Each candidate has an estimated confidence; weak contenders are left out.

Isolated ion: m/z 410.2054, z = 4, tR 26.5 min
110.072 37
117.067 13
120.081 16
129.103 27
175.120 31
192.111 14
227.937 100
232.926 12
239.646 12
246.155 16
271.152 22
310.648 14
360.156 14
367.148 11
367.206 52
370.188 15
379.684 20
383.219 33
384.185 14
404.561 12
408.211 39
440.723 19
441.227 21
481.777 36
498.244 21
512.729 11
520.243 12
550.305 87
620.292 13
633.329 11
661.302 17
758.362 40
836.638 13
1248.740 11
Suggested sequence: NRHPDFLPYDHAR (confidence 99%)
Molecular formula: C73H104N24O20; Monoisotopic mass: 1636.7859 Da; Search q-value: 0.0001; Measured neutral mass: 1636.792 Da
Identified fragments: {"immonium H": 110.072, "immonium F": 120.081, "y1": 175.120, "y3++": 192.111, "y2": 246.155, "b2": 271.152, "b5++": 310.648, "internal PDF": 360.156, "y6++": 379.684, "y3": 383.219, "b6++": 384.185, "b3": 408.211, "b7++": 440.723, "b7++ iso1": 441.227, "y4": 498.244, "b5": 620.292, "y5": 661.302, "y6": 758.362}

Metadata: The study covers Mus musculus and Heterocephalus glaber. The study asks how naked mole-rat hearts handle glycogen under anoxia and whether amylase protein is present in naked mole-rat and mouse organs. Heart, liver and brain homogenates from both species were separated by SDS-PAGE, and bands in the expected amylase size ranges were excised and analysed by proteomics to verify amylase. Sample conditions: extract: in-gel tryptic digest. The sample was digested using trypsin. The instrument in this experiment was Orbitrap Exploris 480; ions were fragmented by HCD.